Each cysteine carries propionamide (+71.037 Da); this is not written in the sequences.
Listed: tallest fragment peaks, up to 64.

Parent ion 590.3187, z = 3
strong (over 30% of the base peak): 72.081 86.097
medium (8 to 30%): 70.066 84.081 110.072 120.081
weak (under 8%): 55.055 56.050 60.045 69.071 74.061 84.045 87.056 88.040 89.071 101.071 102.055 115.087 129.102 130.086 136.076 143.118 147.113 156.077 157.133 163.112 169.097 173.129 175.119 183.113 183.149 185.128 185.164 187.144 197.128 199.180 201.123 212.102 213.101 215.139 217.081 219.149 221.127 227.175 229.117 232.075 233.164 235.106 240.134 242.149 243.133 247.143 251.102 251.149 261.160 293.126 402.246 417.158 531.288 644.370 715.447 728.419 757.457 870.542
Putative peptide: NLEEERQILLQQQK (fairly confident, 90%)
Modifications: none | Chemical formula: C75H129N23O26 | Calculated mass: 1767.9479 Da | Explained intensity: 46% | Bond coverage: 5 of 13 | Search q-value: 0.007 | Source protein: Centrosomal protein of 126 kDa (CEP126, Q9P2H0) | Measured neutral mass: 1767.934 Da | Residues whose order the peaks leave open: N1-Q7
Identified fragments:
- 86.10: imm. L/I
- 84.08: imm. K-NH3
- 84.05: imm. E-H2O
- 129.10: y1-H2O
- 101.07: imm. Q
- 102.06: imm. E
- 644.37: y5
- 74.06: y1++
- 531.29: y4
- 757.46: y6
- 147.11: y1
- 130.09: y1-NH3
- 87.06: a1
- 870.54: y7

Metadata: The sample is from Homo sapiens. Proteins were separated by SDS-PAGE, and the band at the HDSP molecular weight or the anti-Flag immunoprecipitates were digested in-gel with trypsin. Analysis was nano-LC-MS/MS on a Q Exactive with a Mascot search against UniProt human. The proteins underwent trypsin digestion. Spectra from Q Exactive HF, fragmentation method HCD.